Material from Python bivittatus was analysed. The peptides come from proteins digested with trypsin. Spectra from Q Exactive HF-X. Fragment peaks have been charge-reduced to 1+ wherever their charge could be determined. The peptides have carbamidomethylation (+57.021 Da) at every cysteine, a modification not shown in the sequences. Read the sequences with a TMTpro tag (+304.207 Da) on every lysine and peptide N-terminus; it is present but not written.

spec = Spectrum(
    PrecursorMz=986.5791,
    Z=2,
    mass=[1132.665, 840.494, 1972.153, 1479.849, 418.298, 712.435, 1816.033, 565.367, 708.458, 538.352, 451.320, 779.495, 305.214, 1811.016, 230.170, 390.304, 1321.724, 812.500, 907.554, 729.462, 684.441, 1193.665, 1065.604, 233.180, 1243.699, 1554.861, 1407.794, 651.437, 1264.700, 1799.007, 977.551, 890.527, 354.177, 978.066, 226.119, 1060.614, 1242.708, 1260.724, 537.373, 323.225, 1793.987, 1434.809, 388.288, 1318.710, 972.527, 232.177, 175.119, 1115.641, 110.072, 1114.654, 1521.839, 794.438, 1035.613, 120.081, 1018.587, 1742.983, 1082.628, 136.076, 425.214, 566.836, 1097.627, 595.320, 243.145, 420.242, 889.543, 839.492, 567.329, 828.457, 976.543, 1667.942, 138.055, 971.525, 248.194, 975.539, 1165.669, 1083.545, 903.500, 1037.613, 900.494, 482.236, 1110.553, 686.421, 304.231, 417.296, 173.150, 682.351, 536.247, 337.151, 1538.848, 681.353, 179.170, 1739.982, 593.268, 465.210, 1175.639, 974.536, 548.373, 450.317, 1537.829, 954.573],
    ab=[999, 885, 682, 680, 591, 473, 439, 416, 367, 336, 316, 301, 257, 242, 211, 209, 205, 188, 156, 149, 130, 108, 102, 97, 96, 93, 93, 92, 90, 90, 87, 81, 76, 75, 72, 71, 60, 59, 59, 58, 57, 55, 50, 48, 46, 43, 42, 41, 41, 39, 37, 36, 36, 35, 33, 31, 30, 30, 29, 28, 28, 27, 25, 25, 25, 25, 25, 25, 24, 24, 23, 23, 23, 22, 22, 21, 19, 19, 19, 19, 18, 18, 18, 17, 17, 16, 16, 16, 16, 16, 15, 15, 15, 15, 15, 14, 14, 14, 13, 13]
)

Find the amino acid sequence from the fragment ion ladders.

The uncharged mass of the precursor at m/z 986.5791 (2+) is 1971.144 Da.

In the y series, reading runs from the C-terminus and begins at water plus a proton (19.018):
y1 451.320: +432.302 = K(+304.21)
y2 538.352: +87.032 = S
y3 651.437: +113.085 = L/I
y4 708.458: +57.021 = G
y5 779.495: +71.037 = A
y6 907.554: +128.059 = Q
y7 1035.613: +128.059 = Q
y8 1132.665: +97.052 = P
y9 1260.724: +128.059 = Q
y10 1407.794: +147.070 = F
y11 1554.861: +147.067 = F
Mass difference, last y ion to MH+: 417.29 = L/I with the terminal +304.21

b ladder (N-terminus first), start = proton (1.007):
b1 418.298: +417.291 = L/I with the terminal +304.21
b2 565.367: +147.069 = F
b3 712.435: +147.068 = F
b4 840.494: +128.059 = Q
b6 1065.604: +225.110 = a gap, perhaps P + Q
b7 1193.665: +128.061 = Q
b8 1264.700: +71.035 = A
b9 1321.724: +57.024 = G
b10 1434.809: +113.085 = L/I
b11 1521.839: +87.030 = S
From the last b ion to the whole peptide (MH+, less water): 432.30 = K(+304.21)

The peptide that matches is LFFQPQQAGLSK, with a calculated mass of 1971.144 Da. The masses do not tell L from I, so that choice is not read from the ladders.

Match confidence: almost certain, 99%
Peak labels:
y(8)	1132.665
b(4)	840.494
precursor	1972.153
b(1)	418.298
b(3)	712.435
b(2)	565.367
y(4)	708.458
y(2)	538.352
y(1)	451.320
y(5)	779.495
cleaved tag	305.214
a(1)	390.304
b(9)	1321.724
a(4)	812.500
y(6)	907.554
a(3)	684.441
b(7)	1193.665
b(6)	1065.604
y(9)-NH3	1243.699
y(11)	1554.861
y(10)	1407.794
y(3)	651.437
b(8)	1264.700
y(6)-NH3	890.527
internal QPQ	354.177
precursor-NH3^2	978.066
internal QP	226.119
y(9)-H2O	1242.708
y(9)	1260.724
a(2)	537.373
b(10)	1434.809
y(8)-NH3	1115.641
y(8)-H2O	1114.654
b(11)	1521.839
y(7)	1035.613
imm. F	120.081
y(7)-NH3	1018.587
internal PQQA	425.214
y(8)^2	566.836
internal PQQAGL	595.320
y(6)-H2O	889.543
a(7)	1165.669
a(6)	1037.613
internal QPQQ	482.236
y(11)-NH3	1537.829